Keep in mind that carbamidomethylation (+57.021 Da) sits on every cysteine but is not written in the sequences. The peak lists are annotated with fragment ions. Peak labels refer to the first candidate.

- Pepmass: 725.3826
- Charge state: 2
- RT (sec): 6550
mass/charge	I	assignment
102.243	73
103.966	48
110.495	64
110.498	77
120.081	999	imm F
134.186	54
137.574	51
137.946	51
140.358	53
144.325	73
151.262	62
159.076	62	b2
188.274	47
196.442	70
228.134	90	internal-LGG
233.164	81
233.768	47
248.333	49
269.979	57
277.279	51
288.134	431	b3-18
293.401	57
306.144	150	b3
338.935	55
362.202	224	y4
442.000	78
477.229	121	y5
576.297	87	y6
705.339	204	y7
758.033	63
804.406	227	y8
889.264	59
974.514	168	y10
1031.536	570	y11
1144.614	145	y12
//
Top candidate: ASFLGGLVEVDGSAK (confidence 99%)
Elemental formula: C64H104N16O22
Calculated mass: 1448.7511 Da
Mass error: -0.3 ppm
Bonds covered: 9 of 14

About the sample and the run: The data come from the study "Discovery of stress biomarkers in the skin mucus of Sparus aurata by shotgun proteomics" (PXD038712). The sample was prepared from Sparus aurata. Sample conditions: material: skin mucus; treatment: hypoxia. Digested with trypsin. Recorded on Q Exactive.